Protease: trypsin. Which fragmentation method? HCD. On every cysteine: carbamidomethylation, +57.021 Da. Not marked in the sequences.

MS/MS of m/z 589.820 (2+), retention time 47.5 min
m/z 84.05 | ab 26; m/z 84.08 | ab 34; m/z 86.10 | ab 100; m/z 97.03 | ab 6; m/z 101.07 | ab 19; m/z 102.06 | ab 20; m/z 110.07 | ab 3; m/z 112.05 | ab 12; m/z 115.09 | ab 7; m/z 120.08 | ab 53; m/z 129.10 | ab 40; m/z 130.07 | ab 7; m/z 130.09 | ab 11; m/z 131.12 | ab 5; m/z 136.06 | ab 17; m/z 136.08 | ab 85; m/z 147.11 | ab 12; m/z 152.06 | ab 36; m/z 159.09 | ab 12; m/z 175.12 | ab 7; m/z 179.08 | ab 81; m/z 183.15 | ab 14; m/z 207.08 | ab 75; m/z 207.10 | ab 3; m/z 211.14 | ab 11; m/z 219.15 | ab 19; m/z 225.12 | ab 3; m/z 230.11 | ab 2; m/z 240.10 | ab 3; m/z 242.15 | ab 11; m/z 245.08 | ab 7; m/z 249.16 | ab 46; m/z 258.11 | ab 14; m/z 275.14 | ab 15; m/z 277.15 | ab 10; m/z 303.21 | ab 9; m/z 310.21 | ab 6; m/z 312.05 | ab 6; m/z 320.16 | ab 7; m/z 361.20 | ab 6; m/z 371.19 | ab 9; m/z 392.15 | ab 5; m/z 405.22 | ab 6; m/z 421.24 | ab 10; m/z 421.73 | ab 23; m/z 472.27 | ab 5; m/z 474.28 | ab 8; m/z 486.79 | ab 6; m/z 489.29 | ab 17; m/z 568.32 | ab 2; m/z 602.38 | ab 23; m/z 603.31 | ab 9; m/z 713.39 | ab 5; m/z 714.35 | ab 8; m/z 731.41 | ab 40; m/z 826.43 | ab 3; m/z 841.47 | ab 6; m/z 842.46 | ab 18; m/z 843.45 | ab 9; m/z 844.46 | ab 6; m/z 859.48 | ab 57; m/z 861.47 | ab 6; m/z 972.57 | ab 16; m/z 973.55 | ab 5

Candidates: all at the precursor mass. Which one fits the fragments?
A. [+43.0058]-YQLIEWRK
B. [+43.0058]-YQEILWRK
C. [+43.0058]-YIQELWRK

Answer: C

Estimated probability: 99%
Peaks accounted for:
ion	m/z
imm(L/I)	86.10
imm(Y)	136.08
a1	179.08
b1	207.08
y6	859.48
y1-18	129.10
imm(K-17)	84.08
imm(E-18)	84.05
y6-17^2	421.73
y4	602.38
imm(E)	102.06
imm(Q)	101.07
y6-17	842.46
y3	489.29
y7	972.57
int(QE)	258.11
imm(W)	159.09
y1	147.11
y1-17	130.09
int(IQ)	242.15
y6-18^2	421.24
int(IQE)	371.19
y2	303.21
b2	320.16
y7^2	486.79
y6-18	841.47
y3-17	472.27
int(QE-18)	240.10
int(QE-28)	230.11